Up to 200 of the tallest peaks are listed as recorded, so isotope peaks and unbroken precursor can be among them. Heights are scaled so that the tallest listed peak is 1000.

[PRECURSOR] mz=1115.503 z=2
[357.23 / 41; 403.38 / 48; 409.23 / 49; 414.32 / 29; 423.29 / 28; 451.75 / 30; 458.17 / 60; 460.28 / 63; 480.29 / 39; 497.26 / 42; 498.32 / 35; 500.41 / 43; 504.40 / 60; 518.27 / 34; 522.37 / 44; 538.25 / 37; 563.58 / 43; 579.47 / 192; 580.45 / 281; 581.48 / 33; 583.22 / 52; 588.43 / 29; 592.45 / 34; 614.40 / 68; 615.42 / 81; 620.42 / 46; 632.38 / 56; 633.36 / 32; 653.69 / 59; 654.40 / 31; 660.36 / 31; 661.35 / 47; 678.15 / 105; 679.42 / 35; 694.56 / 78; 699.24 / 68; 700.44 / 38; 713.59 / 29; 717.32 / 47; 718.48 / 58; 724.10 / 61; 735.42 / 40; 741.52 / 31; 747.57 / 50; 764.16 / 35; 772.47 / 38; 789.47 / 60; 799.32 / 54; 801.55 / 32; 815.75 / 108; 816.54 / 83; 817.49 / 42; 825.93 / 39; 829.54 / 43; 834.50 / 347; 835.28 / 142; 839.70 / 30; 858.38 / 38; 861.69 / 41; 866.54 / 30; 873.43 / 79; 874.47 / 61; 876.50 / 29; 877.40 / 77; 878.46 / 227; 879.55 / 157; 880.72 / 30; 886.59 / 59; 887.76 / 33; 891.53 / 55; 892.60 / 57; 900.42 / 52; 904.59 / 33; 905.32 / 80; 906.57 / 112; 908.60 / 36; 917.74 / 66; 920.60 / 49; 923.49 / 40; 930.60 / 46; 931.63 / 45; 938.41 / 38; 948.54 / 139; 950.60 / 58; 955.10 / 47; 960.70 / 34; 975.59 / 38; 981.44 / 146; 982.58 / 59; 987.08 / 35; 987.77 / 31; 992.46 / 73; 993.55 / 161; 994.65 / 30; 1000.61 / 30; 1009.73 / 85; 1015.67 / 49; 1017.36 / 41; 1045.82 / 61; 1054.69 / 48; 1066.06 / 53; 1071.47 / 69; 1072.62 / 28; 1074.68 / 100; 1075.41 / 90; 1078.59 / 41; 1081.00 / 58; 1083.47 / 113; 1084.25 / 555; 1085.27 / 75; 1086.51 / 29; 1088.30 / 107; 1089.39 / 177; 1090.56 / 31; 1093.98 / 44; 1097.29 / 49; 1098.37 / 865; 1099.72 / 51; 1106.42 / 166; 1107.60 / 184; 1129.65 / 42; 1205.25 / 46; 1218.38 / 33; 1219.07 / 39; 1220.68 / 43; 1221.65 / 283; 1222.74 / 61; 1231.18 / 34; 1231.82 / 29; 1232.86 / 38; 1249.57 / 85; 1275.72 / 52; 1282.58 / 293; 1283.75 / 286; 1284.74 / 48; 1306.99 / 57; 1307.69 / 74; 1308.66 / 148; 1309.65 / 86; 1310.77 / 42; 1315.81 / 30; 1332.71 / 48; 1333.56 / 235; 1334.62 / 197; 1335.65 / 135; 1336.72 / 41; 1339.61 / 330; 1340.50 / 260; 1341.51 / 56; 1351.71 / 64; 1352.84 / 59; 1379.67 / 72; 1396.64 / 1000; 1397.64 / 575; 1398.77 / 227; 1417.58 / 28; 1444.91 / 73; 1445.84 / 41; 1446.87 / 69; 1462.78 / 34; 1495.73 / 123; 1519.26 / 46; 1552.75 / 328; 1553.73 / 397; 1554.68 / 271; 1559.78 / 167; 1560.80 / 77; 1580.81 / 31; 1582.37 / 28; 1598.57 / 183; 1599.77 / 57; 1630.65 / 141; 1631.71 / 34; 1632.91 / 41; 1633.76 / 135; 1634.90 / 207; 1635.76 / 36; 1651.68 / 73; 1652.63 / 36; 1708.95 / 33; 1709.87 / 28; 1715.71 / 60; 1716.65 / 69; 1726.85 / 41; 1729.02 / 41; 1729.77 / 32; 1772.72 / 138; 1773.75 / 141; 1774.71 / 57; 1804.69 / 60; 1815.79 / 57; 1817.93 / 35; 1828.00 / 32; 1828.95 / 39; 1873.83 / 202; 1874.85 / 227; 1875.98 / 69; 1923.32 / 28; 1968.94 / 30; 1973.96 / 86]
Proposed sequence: C(cam)PVTGYGVGGPGFM(ox)SDQTLDR, secure, 99%
PTMs: carbamidomethylation on C1 and oxidation on M14
Formula: C94H144N26O33S2
Theoretical neutral mass: 2228.9831 Da
Matched intensity: 31%
Bond coverage: 13 of 20
Source protein: TonB-dependent receptor (MXAN_1450, Q1DCB6)
Residues: 575-595
Taxon: Myxococcus xanthus
Neutral mass: 2228.991 Da
Order not shown by the fragments: C1-V3, P11-F13, S15-D16, L19-R21
Peak labels: b3 at 357.23, y3 at 403.38, b4 at 458.17, b5-H2O at 497.26, y4 at 504.40, y5-NH3 at 615.42, y5 at 632.38, b6-H2O at 660.36, b7-H2O at 717.32, b7 at 735.42, y7 at 834.50, b9-H2O at 873.43, b10 at 948.54, y8 at 981.44, y8 M+1 at 982.58, precursor-H2O++ at 1106.42, b13 at 1249.57, y11 at 1282.58, y11 M+1 at 1283.75, y12 at 1339.61, y12 M+1 at 1340.50, y13 at 1396.64, y13 M+1 at 1397.64, y14 at 1495.73, y15 at 1552.75, b16 at 1598.57, y16 at 1715.71, y16 M+1 at 1716.65, y17 at 1772.72, y17 M+1 at 1773.75, y18 at 1873.83, y18 M+1 at 1874.85

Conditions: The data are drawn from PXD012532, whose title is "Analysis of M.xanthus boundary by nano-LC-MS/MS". The sample is from Myxococcus xanthus DK 1622. Proteomics of Myxococcus xanthus colony boundaries formed between wild-type DK1622 and the incompatible immunity mutant ΔMXAN_0049 on agar plates. Cells from the boundary zone are compared with cells from non-boundary interaction zones (DK1622 against DK1622 and ΔMXAN_0049 against ΔMXAN_0049), with three biological replicates each. The proteins were cleaved with trypsin. Mass spectrometer LTQ Orbitrap Velos, fragmentation CID. The fragment scans are low resolution (about ±0.5 m/z).